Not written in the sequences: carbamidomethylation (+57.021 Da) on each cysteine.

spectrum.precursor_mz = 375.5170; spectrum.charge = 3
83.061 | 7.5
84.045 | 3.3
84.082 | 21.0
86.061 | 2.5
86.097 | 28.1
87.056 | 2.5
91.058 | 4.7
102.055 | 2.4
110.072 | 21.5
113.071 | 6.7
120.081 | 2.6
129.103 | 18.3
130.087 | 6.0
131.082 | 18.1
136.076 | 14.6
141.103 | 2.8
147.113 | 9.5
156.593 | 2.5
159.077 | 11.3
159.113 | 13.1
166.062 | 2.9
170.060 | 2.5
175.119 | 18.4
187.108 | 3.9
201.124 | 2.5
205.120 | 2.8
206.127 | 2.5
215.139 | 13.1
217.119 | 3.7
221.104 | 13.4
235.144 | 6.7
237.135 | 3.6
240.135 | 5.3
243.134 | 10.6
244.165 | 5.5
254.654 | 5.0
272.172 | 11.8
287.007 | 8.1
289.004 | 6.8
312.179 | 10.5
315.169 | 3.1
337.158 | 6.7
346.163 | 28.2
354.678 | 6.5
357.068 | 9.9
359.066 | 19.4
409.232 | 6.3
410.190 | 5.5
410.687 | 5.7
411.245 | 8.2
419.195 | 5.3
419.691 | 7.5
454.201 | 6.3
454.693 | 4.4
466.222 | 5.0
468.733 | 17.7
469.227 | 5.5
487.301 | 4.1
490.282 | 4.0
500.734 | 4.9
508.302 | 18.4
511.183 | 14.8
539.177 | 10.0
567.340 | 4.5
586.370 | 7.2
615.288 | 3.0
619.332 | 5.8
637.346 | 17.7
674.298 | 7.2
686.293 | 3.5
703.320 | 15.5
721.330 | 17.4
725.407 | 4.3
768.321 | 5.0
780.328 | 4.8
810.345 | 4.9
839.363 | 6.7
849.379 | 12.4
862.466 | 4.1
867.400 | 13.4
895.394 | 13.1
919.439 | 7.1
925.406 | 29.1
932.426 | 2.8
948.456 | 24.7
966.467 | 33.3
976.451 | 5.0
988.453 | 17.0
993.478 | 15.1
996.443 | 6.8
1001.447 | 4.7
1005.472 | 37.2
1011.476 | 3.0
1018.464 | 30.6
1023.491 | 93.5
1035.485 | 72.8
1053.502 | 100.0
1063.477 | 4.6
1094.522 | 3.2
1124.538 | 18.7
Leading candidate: ASVENVSRPK, carrying a calcium ion in place of two protons (+37.947 Da) at an undetermined site (fairly high, 90%)
Organism: Sordaria macrospora | Precursor neutral mass: 1123.529 Da
Interpreted peaks: 84.082 -> immonium K-NH3, 87.056 -> immonium N, 129.103 -> y1-H2O+, 130.087 -> y1-NH3+, 131.082 -> a2+, 147.113 -> y1+, 159.077 -> b2+, 235.144 -> y4-H2O++, 240.135 -> b3-H2O+, 244.165 -> y2+, 487.301 -> y4+, 511.183 -> a5+, 539.177 -> b5+, 586.370 -> y5+, 849.379 -> y7-H2O+, 867.400 -> y7+, 948.456 -> y8-H2O+, 966.467 -> y8+, 1035.485 -> y9-H2O+, 1053.502 -> y9+, 1124.538 -> parent+

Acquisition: This one is from Sordaria macrospora. The sample: material: mycelium; medium: Sordaria Westergaard's medium with 50 nM biotin and 40 mg/L arginine; time: 4 days growth; treatment: biotin boost 10 µM, 30 min; extract: biotin affinity purification (Strep-Tactin). Peptides were produced with trypsin as the protease. Instrument for these spectra: Q Exactive HF. Charge deconvolution was applied to those fragments whose charge was readable.